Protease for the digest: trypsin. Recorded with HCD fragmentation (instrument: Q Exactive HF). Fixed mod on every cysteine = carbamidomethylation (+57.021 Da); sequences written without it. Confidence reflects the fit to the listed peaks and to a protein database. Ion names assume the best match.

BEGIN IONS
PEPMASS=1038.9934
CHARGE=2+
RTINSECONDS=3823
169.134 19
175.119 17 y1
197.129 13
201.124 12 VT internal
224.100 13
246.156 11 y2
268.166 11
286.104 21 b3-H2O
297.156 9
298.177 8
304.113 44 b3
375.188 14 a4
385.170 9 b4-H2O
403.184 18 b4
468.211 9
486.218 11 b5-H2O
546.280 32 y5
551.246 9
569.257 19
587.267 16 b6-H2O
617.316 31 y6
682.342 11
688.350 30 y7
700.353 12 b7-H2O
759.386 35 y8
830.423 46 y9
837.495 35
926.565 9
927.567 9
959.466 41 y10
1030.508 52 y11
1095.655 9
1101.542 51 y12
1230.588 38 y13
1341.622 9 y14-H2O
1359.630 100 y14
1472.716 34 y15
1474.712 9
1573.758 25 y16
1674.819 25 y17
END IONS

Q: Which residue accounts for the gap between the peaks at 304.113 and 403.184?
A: A difference of 99.071 is observed; it matches valine (V), residue mass 99.068.

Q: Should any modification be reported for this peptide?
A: No, nothing to report.

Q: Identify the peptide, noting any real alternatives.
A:
#1 TSDVTTIEEAAEAAAAGGWAR [99%]

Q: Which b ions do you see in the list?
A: b3 and b4.

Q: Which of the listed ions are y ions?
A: y1, y2, y5, y6, y7, y8, y9, y10, y11, y12, y13, y14, y15, y16 and y17.